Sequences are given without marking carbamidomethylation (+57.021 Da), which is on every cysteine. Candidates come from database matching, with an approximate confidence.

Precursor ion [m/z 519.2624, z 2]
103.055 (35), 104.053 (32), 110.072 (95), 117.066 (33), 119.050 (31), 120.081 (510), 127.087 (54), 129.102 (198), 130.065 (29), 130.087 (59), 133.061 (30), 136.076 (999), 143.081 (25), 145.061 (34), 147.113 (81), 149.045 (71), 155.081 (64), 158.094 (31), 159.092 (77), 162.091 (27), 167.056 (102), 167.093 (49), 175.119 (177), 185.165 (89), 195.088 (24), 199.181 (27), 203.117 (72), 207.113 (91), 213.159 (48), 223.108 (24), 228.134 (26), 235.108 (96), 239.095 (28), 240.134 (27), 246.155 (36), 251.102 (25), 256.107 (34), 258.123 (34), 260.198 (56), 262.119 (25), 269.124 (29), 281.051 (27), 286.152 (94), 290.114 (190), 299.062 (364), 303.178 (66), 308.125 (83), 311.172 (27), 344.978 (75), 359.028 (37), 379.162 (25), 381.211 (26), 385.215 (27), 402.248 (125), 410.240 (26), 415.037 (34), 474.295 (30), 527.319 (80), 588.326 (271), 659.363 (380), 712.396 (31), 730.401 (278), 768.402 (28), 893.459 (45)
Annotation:
* 175.119 = y1 +R
* 303.178 = y2 +Q
* 402.248 = y3 +V
* 588.326 = y4 +W
* 659.363 = y5 +A
* 730.401 = y6 +A
* 893.459 = y7 +Y
* 145.061 = b2 +GS
* 308.125 = b3 +Y
* 379.162 = b4 +A
* 158.094 = y1-NH3
* 286.152 = y2-NH3
* 290.114 = b3-H2O
* 117.066 = a2
* 143.081 = int. AA
* 207.113 = int. YA-CO
* 223.108 = int. SY-CO
* 228.134 = int. VQ
* 235.108 = int. YA
* 251.102 = int. SY
* 258.123 = int. AW
* 136.076 = imm(Y)
* 159.092 = imm(W)
Possible sequences:
1) GSYAAWVQR - 99%
Calculated monoisotopic mass: 1036.5090 Da
Error: +1.2 ppm
Cleavages seen: 7 of 8
Peptide ends: one end was not made by the enzyme
Order not shown by the fragments: G1-S2

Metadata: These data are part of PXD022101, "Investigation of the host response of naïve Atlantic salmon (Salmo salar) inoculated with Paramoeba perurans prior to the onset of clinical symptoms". The sample comes from Salmo salar. Sample conditions: material: blood serum. Protease used: trypsin. The instrument in this experiment was Q Exactive; ions were fragmented by HCD.